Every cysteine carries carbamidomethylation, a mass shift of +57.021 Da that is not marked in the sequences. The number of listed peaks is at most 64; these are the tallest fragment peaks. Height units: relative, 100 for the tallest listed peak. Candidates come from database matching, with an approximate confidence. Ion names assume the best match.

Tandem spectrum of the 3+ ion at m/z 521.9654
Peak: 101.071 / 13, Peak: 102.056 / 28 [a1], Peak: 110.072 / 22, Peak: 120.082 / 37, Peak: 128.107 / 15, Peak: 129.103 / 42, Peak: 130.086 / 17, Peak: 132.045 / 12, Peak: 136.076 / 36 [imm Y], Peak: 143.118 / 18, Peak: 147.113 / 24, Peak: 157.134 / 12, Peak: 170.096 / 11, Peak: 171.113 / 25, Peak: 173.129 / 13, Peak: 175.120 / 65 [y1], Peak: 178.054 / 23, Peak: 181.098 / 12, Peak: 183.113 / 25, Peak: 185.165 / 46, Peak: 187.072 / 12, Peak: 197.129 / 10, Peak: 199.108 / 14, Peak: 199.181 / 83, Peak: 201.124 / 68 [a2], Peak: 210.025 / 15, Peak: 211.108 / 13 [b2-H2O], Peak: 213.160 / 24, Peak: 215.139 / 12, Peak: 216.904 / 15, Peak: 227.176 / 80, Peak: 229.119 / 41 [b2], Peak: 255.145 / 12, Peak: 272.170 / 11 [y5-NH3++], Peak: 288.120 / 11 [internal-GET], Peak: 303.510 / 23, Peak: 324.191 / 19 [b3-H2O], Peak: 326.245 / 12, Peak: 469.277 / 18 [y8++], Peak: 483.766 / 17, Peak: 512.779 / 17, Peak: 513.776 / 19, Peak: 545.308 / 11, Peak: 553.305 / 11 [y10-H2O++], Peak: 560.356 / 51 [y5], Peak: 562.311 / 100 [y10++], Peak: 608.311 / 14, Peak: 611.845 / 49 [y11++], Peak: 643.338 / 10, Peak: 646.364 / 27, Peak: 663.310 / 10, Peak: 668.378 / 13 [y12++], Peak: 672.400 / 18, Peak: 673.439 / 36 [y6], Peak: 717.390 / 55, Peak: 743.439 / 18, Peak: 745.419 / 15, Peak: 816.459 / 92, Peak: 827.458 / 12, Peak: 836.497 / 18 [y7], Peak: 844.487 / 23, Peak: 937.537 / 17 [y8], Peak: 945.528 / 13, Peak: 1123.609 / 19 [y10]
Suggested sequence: EVIVGETYLGTVKR
ID confidence: 0.99
PTMs: none
Formula: C70H118N18O22
Precursor mass error: +4.8 ppm
Matched intensity: 37%
Backbone bonds with an ion: 8 of 13
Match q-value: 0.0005
Protein match: Polyribonucleotide nucleotidyltransferase (pnp, A0ABT6TIN8)
Protein positions: 617-630
Observed mass: 1562.874 Da
Order taken from the database: E1-V2, G5-E6, G10-K13

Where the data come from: Material from Cohnella sp. was analysed. Sample details: strain: 56 VKM B-36720; genome: JAZDQE000000000; material: culture supernatant (secretome); extract: in-gel tryptic digest. The peptides come from proteins digested with trypsin. Measured on Q Exactive HF (HCD).